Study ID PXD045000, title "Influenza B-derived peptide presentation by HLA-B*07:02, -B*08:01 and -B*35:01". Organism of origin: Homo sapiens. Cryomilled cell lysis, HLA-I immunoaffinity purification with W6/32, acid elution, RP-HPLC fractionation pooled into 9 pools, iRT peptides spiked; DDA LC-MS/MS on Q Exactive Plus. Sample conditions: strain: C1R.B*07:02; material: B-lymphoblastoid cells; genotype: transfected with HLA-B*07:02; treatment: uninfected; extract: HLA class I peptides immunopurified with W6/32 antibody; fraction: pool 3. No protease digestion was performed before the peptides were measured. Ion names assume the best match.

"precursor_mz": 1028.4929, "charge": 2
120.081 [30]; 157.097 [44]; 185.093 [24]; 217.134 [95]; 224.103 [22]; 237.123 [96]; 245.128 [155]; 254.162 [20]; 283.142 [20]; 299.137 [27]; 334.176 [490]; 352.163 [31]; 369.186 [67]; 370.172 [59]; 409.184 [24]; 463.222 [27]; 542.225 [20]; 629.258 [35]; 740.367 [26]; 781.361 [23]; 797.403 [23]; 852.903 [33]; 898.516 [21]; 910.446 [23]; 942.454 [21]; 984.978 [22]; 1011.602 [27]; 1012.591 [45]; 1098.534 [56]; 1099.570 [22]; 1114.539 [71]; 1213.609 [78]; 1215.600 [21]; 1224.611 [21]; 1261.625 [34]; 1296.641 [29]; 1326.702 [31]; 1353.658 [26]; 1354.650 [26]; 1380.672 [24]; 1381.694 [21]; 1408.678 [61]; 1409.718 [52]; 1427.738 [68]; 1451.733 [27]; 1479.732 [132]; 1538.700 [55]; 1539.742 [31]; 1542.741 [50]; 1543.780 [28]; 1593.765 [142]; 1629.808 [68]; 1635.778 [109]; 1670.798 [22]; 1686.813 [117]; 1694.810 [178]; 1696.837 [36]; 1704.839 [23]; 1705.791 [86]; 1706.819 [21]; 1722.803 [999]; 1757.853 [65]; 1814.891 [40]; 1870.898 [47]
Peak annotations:
120.081	Imm-F
157.097	a2
185.093	b2
217.134	int. PF-CO
224.103	b3-H2O
237.123	y2
245.128	int. PF
283.142	int. PGGA
299.137	b4
334.176	y3
352.163	b5-H2O
370.172	b5
409.184	b6-H2O
463.222	y4
629.258	b8
740.367	b15(2+)
852.903	b17-H2O(2+)
910.446	b18(2+)
942.454	b11
984.978	y19(2+)
1098.534	b12
1114.539	y9
1213.609	y10
1261.625	b13
1326.702	y11
1408.678	b14
1409.718	y12-H2O
1427.738	y12
1451.733	a15
1479.732	b15
1542.741	y13
1593.765	b16
1629.808	y14
1686.813	y15
1694.810	a17
1705.791	b17-NH3
1722.803	b17
1757.853	y16
1814.891	y17
Sequence: SPGGAGSDTLVRYFANEPFA (confidence 0.99)
Precursor error: +0.7 ppm
Cleavages seen: 18 of 19
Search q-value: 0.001
Protein: Sortilin-related receptor (SORL1, Q92673)
Protein's organism: Homo sapiens
Neutral mass: 2054.971 Da
Residues the ladder does not order: F19-A20